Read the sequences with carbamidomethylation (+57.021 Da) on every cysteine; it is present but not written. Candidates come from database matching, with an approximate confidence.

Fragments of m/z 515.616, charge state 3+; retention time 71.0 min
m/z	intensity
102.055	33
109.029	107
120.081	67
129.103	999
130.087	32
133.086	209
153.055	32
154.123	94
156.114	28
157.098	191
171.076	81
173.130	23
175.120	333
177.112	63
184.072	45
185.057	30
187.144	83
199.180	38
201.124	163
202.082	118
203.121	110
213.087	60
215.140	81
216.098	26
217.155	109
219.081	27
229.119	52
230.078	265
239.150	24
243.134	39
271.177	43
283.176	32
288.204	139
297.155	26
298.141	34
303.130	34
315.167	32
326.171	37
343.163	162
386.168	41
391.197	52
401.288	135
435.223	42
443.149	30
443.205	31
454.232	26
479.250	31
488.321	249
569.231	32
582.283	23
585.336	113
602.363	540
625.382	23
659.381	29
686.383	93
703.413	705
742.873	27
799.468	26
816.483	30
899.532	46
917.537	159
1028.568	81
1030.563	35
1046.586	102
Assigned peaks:
175.120: y1 +R
288.204: y2 +L
401.288: y3 +L
488.321: y4 +S
602.363: y5 +N
703.413: y6 +T
917.537: y8 +TL
1046.586: y9 +E
157.098: b2 +GV
386.168: b4 +ND
271.177: y2-NH3
585.336: y5-NH3
686.383: y6-NH3
799.468: y7-NH3
899.532: y8-H2O
1028.568: y9-H2O
129.103: a2
173.130: int. SL-CO
184.072: int. NS-H2O
187.144: int. TL-CO
201.124: int. SL
202.082: int. NS
215.140: int. TL
216.098: int. TN
229.119: int. DL
230.078: int. ND
243.134: int. LE
297.155: int. NSL-H2O
303.130: int. TNS
315.167: int. NSL
343.163: int. NDL
102.055: imm. E
Best match: GVNDLETLTNSLLR - high
Modifications: none
Formula: C65H113N19O24
Calculated mass: 1543.8206 Da
Matched intensity: 76%
Bond coverage: 10 of 13
Observed mass: 1543.826 Da

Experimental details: Sample details: material: cell pellet. The protein sample was treated with trypsin for digestion. Mass spectrometer used: Q Exactive.